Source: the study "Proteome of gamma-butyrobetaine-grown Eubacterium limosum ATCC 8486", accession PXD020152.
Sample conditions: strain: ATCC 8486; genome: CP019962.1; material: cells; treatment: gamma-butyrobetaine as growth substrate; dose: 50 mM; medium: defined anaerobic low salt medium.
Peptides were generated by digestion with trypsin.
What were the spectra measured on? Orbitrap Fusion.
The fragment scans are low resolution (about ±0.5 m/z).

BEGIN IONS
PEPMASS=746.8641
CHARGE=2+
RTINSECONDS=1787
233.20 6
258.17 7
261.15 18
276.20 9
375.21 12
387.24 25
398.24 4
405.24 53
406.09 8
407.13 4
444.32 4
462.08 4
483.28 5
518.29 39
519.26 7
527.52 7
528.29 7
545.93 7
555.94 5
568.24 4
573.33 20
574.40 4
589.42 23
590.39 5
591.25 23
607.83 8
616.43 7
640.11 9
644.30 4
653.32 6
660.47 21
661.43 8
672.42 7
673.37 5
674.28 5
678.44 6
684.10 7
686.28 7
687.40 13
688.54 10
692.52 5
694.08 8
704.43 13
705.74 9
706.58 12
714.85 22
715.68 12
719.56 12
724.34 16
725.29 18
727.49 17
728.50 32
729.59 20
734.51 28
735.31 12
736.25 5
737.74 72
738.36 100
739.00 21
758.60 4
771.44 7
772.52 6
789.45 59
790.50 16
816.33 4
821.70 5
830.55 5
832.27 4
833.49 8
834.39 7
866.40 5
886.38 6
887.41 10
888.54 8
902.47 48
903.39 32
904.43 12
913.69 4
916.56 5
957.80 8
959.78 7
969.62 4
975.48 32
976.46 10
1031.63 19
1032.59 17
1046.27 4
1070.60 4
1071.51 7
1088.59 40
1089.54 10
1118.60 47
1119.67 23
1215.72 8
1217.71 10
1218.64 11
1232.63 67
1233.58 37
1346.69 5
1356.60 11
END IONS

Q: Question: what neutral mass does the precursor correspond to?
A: Taking the proton mass 1.00728 off the m/z and then multiplying by 2 gives 1491.714 Da.

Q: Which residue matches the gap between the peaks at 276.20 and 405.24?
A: The gap comes to 129.04. The residue that fits is glutamate (E), residue mass 129.04.

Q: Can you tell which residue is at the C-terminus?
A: Lysine, K.

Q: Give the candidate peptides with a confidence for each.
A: M[+15.9949]LNSEIEAAIEEK
Conf.: very strong

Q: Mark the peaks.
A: 276.20 y2, 405.24 y3, 518.29 y4, 589.42 y5, 660.47 y6, 789.45 y7, 902.47 y8, 1031.63 y9, 1118.60 y10, 1232.63 y11, 261.15 b2, 375.21 b3, 591.25 b5, 704.43 b6, 833.49 b7, 975.48 b9, 1088.59 b10, 1217.71 b11, 1346.69 b12, 258.17 y2-H2O, 387.24 y3-H2O, 771.44 y7-H2O, 444.32 b4-H2O, 573.33 b5-H2O, 686.28 b6-H2O, 687.40 b6-NH3, 816.33 b7-NH3, 886.38 b8-H2O, 887.41 b8-NH3, 1070.60 b10-H2O, 1071.51 b10-NH3, 233.20 a2, 737.74 precursor-H2O++, 406.09 y3 M+1, 519.26 y4 M+1, 590.39 y5 M+1, 661.43 y6 M+1, 790.50 y7 M+1, 903.39 y8 M+1, 976.46 b9 M+1, 1089.54 b10 M+1, 1119.67 y10 M+1, 1233.58 y11 M+1

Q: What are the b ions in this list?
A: b2, b3, b5, b6, b7, b9, b10, b11 and b12.

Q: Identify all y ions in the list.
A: y2, y3, y4, y5, y6, y7, y8, y9, y10 and y11.

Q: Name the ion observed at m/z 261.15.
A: Peak at m/z 261.15, assigned b2: the first 2 residues (ML), charge 1+.

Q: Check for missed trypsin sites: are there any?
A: No missed sites.